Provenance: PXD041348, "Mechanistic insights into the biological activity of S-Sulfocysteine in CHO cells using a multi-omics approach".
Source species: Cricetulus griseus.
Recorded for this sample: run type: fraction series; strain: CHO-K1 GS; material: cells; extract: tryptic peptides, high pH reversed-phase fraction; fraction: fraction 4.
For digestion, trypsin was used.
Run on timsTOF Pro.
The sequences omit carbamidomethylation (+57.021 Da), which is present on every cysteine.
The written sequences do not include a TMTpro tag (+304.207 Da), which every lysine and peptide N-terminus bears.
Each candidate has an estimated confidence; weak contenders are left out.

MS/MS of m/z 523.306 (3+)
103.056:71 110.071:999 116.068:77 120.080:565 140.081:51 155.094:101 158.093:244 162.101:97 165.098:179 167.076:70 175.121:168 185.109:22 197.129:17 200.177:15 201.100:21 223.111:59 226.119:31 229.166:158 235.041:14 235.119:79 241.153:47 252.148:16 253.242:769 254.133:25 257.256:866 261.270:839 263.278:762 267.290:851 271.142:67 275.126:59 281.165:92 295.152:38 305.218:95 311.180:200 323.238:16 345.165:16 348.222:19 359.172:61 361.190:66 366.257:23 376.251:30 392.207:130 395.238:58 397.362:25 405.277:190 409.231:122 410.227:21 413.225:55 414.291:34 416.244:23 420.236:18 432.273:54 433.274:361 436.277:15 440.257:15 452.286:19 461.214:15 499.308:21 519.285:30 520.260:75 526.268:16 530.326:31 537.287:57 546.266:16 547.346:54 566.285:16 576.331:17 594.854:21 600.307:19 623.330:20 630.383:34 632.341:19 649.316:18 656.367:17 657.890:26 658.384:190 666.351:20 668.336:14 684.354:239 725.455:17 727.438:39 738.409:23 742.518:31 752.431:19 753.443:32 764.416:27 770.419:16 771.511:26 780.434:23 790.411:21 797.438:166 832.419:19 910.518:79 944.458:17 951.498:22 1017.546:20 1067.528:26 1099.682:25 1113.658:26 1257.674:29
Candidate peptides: {"QPQLIFQPHR": "99%"}
PTMs: only the fixed ones
Calculated monoisotopic mass: 1566.8955 Da
Matched intensity: 35%
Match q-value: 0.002
Neutral mass: 1566.896 Da
Termini: one end was not made by the enzyme
Fragment assignments: y1 +R (175.12), y3 +PH (409.23), y4 +Q (537.29), y5 +F (684.35), y6 +I (797.44), y7 +L (910.52), b1 +Q (433.27), b2 +P (530.33), b3 +Q (658.38), y1-NH3 (158.09), y2-NH3 (295.15), y3-NH3 (392.21), y4-NH3 (520.26), b4-H2O (753.44), a1 (405.28), a3 (630.38), int PQLI (452.29), imm(H) (110.07), imm(F) (120.08)